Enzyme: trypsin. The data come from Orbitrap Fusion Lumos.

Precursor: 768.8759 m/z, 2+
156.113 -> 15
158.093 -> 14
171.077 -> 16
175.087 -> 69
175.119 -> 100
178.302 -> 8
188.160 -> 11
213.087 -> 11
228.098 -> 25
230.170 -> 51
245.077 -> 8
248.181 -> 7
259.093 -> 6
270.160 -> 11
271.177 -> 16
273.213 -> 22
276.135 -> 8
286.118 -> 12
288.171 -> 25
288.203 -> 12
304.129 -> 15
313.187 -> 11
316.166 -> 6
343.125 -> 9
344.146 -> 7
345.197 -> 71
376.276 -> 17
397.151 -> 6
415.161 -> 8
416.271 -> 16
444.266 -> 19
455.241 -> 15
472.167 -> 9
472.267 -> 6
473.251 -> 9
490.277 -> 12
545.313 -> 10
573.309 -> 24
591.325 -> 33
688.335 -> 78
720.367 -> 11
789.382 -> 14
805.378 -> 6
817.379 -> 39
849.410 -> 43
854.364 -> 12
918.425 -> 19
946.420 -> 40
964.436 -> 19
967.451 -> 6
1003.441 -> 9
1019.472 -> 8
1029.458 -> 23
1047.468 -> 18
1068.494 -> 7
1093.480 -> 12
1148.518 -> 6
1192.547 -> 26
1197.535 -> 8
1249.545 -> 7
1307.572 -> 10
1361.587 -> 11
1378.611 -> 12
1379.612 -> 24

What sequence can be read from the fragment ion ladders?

Given a precursor m/z of 768.8759 and a charge of 2+, the neutral mass equals 1535.737 Da.

The y series is read from the C-terminus and starts from water plus a proton (19.018):
y1 175.119: +156.101 = R
y2 288.203: +113.084 = L/I
y ion 490.277: +202.074 = a gap (could be A + M, or D + S, in either order)
y ion 591.325: +101.048 = T
y ion 720.367: +129.042 = E
y ion 849.410: +129.043 = E
y ion 964.436: +115.026 = D
y ion 1093.480: +129.044 = E
y ion 1192.547: +99.067 = V
From the end of the y ladder to the whole peptide (MH+): 344.20 = D with the terminal +229.16

b series, N-terminal end first, starting from the mass of a proton (1.007):
b1 345.197: +344.190 = D with the terminal +229.16
b2 444.266: +99.069 = V
b3 573.309: +129.043 = E
b4 688.335: +115.026 = D
b5 817.379: +129.044 = E
b6 946.420: +129.041 = E
b7 1047.468: +101.048 = T
b ion 1249.545: +202.077 = a gap (could be A + M, or D + S, or T + T, in either order)
Interval from the last b ion to the full peptide (MH+ less H2O): 269.19 = a gap (could be L/I + R, in either order)

Sequence with mass gaps: [TMT6plex]-DVEDEET[202.077]LR. Any L could be I.

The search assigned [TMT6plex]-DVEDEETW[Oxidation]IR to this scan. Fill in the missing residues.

202.077: W[Oxidation], 202.074 by calculation
Peptide mass: 1535.731 Da (calculated).

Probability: 0.90
Fragment ions: y1 175.12; y2 288.20; y3 490.28; y4 591.33; y5 720.37; y6 849.41; y7 964.44; y8 1093.48; y9 1192.55; b1 345.20; b2 444.27; b3 573.31; b4 688.34; b5 817.38; b6 946.42; b7 1047.47; b8 1249.55; y1-NH3 158.09; y2-NH3 271.18; y3-H2O 472.27; y3-NH3 473.25; b7-H2O 1029.46; a2 416.27; a3 545.31; a5 789.38; a6 918.43; a7 1019.47; internal ED 245.08; internal EE 259.09; internal TW[Oxidation]-CO 276.14; internal TW[Oxidation]-H2O 286.12; internal W[Oxidation]I-CO 288.17; internal TW[Oxidation] 304.13; internal W[Oxidation]I 316.17; internal VED 344.15; cleaved tag 230.17